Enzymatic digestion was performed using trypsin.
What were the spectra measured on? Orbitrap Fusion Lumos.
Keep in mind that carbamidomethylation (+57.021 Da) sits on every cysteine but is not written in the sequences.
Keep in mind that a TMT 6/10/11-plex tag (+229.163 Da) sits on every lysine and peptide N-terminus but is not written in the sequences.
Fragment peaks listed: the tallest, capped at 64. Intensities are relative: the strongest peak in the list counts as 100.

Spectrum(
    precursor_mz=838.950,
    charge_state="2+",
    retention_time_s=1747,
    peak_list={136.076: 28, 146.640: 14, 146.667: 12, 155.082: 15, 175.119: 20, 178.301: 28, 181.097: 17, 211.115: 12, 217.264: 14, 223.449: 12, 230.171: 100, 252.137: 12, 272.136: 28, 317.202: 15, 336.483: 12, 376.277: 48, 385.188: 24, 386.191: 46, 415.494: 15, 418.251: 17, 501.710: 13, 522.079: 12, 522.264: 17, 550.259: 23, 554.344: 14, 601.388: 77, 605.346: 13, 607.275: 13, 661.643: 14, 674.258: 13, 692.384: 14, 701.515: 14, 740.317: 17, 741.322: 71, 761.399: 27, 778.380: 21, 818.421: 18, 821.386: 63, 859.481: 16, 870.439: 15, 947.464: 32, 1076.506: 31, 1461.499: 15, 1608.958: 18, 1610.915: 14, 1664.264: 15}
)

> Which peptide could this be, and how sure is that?
STSQQGEEPQK - 0.99

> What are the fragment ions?
intact tag 230.171
b1 317.202
y1 376.277
b2 418.251
y3 601.388
b5 761.399
b6 818.421
y5 859.481
b7 947.464
b8 1076.506

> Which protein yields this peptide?
Synapsin-3 (Syn3, Q8JZP2), residues 517 to 527.

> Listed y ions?
y1, y3 and y5.